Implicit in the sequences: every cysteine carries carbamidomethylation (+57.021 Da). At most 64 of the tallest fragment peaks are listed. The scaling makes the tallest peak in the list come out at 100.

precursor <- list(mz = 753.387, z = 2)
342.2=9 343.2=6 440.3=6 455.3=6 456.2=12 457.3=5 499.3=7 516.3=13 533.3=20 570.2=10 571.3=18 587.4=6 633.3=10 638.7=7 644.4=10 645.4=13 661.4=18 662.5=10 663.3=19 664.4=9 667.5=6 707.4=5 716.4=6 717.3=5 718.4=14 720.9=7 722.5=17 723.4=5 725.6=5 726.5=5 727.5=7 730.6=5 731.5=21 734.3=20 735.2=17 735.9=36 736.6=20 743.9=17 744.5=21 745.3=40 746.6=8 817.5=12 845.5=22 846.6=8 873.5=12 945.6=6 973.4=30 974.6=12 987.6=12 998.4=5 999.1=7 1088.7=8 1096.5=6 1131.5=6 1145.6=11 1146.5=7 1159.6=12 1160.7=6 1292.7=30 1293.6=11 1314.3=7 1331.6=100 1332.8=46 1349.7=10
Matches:
1) GRFGTNLVQWGDR (99%)
Calculated mass: 1504.7535 Da
Backbone bonds with an ion: 9 of 12
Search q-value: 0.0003
Neutral mass: 1504.759 Da
Ions assigned:
516.3	y4-NH3
533.3	y4
633.3	b6
661.4	y5
662.5	y5 isotope
744.5	precursor-H2O++
745.3	precursor-NH3++
817.5	a8
845.5	b8
846.6	b8 isotope
873.5	y7
945.6	a9
973.4	b9
974.6	b9 isotope
987.6	y8
1088.7	y9
1131.5	a10
1145.6	y10
1146.5	y10 isotope
1159.6	b10
1160.7	b10 isotope
1292.7	y11
1293.6	y11 isotope
1331.6	b12
1332.8	b12 isotope

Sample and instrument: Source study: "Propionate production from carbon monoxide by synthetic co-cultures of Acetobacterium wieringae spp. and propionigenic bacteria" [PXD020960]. The study covers Acetobacterium wieringae and Anaerotignum neopropionicum DSM 3847. Sample details: strain: Acetobacterium wieringae strain JM + Anaerotignum neopropionicum DSM 3847; material: cell pellet; treatment: carbon monoxide with 20 mM acetate; medium: basal medium with 1 mM formate, 0.1 g/L yeast extract, 20 mM acetate, CO/N2/CO2 (50:30:20) headspace; time: day 4; extract: SDS lysate, in-gel trypsin digest; fraction: gel slice 1. Digested with trypsin. The instrument was LTQ Orbitrap, and the fragmentation method was CID. Expect fragment mass errors of up to 0.5 m/z.